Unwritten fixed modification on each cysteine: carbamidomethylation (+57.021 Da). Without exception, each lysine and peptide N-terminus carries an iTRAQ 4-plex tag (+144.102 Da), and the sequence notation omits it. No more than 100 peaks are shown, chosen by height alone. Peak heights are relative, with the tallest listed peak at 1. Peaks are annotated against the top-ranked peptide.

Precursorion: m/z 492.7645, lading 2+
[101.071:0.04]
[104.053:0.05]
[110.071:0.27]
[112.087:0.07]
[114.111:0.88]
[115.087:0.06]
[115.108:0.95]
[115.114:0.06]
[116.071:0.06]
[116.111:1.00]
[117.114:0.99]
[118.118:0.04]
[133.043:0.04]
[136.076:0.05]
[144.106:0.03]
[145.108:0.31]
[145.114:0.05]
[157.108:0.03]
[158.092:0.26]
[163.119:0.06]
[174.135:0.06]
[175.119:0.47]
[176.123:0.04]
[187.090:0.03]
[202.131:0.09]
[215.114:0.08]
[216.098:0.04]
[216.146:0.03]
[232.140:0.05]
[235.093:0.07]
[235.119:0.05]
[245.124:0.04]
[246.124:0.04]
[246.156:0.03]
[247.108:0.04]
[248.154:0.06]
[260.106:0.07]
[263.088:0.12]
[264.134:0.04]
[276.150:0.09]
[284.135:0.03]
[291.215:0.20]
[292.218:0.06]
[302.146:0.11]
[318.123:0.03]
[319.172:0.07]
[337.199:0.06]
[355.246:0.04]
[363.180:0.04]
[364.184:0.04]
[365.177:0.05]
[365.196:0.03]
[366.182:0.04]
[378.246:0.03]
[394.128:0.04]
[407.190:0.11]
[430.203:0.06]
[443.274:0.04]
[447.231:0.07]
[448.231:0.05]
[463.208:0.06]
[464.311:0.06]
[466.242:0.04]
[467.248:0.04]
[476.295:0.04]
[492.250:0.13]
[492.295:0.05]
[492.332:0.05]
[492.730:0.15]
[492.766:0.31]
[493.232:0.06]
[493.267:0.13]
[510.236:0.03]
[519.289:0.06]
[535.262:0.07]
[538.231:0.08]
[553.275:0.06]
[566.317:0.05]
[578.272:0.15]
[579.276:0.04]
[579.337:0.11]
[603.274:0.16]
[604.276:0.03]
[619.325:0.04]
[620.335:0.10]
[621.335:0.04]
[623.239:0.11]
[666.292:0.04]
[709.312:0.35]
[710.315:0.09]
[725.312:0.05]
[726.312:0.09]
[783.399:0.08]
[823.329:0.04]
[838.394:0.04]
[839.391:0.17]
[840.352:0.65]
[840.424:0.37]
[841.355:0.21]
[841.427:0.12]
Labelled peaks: 175.119: y1, 319.172: y3, 519.289: y5, 620.335: y6, 783.399: y7, 202.131: b1, 365.196: b2, 466.242: b3, 553.275: b4, 157.108: y1-18, 158.092: y1-17, 245.124: y2-17, 302.146: y3-17, 535.262: b4-18, 174.135: a1, 337.199: a2, 492.766: precursor(2+), 112.087: immonium R-17, 136.076: immonium Y, 145.108: intact tag, 114.111: reporter, 115.108: reporter, 115.114: reporter, 116.111: reporter, 117.114: reporter, 118.118: reporter isotope, 176.123: y1 isotope, 493.267: precursor(2+) isotope, 621.335: y6 isotope
Match: GYTSLGSR
Assignment confidence: secure, 99%
Mods: only the fixed ones; Elemental formula: C39[13C]3H69N12[15N]O14; Theoretical neutral mass: 983.5158 Da; Mass error: -1.4 ppm; Bonds covered: 6 of 7; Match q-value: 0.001; Source protein: FAD synthase (Flad1, Q8R123); Residues: 448-455; Organism: Mus musculus

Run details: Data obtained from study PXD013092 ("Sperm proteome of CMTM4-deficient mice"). Sample source (organism): Mus musculus. Experimental condition: material: sperm; itraq mix: Cmtm4 knockout and wild type. The peptides result from digestion with trypsin. Run on Q Exactive.